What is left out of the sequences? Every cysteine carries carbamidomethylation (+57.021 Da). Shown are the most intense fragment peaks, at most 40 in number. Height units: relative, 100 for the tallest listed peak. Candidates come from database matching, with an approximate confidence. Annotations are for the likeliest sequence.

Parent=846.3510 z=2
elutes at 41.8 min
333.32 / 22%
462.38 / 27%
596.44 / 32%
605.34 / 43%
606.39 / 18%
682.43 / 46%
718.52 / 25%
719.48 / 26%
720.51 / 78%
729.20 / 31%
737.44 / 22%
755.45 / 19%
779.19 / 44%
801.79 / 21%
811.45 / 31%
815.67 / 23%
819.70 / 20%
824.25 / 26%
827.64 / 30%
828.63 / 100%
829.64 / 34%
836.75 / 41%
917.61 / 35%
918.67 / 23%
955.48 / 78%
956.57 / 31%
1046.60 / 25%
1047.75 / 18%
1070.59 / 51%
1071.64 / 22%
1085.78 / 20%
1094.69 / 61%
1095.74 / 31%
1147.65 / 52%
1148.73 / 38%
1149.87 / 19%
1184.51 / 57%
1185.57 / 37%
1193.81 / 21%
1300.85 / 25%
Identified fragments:
333.32 y2 +WK
462.38 y3 +E
682.43 y5 +GY
811.45 y6 +E
955.48 y8 +GS
1070.59 y9 +D
1184.51 y10 +N
737.44 b6
605.34 b5-NH3
719.48 b6-H2O
606.39 b5-NH3 13C
956.57 y8 13C
1071.64 y9 13C
1185.57 y10 13C
Candidate sequences:
1. FSSWNDGSEGYEWK: 99%
Molecular formula: C77H98N18O26; Monoisotopic mass: 1690.6900 Da; Precursor mass error: -1.5 ppm; Matched intensity: 36%; Cleavages seen: 7 of 13; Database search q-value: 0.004; Neutral mass: 1690.687 Da

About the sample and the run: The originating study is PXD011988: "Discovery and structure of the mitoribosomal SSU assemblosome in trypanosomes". The sample was obtained from Trypanosoma brucei brucei TREU927. Sample details: strain: TREU927; material: affinity-purified mitoribosomal small subunit assembly intermediate. Enzyme: trypsin. The instrument was LTQ Orbitrap Elite. Fragments were measured at unit resolution, so match them within 0.5 m/z.